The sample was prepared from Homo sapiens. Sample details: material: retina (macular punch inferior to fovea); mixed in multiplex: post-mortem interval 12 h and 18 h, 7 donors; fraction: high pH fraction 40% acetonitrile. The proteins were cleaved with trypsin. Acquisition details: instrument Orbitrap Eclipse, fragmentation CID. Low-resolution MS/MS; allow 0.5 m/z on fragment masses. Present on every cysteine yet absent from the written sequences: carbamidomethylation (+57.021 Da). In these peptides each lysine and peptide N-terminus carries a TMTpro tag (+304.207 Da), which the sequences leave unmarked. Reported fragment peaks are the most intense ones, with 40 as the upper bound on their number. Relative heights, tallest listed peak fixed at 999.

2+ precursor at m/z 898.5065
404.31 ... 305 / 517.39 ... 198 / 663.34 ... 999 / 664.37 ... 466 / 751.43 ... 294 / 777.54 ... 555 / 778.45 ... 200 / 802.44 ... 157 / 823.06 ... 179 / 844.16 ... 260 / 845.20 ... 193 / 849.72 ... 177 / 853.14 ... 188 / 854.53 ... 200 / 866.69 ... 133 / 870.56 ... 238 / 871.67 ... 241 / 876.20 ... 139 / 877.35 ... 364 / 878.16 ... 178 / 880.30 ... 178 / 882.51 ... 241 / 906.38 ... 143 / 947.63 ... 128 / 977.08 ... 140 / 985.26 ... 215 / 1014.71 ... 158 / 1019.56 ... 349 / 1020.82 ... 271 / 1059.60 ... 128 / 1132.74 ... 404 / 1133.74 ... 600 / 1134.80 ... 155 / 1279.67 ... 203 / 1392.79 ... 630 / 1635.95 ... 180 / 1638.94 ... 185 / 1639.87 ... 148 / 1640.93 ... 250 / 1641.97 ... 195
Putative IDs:
#1 VLFLLGADGGCITR 99%
Mods: only the fixed ones; Molecular formula: C74[13C]7H135N19[15N]2O22S; Theoretical neutral mass: 1794.9987 Da; Neutral mass: 1794.998 Da; Order taken from the database: A7-D8, G9-R14
Fragment matches:
663.34: y6
1392.79: y13
1133.74: b8
777.54: b4
1132.74: y11
1019.56: y10
404.31: b1
1279.67: y12
517.39: b2
1134.80: b8 iso1
906.38: y9
947.63: b6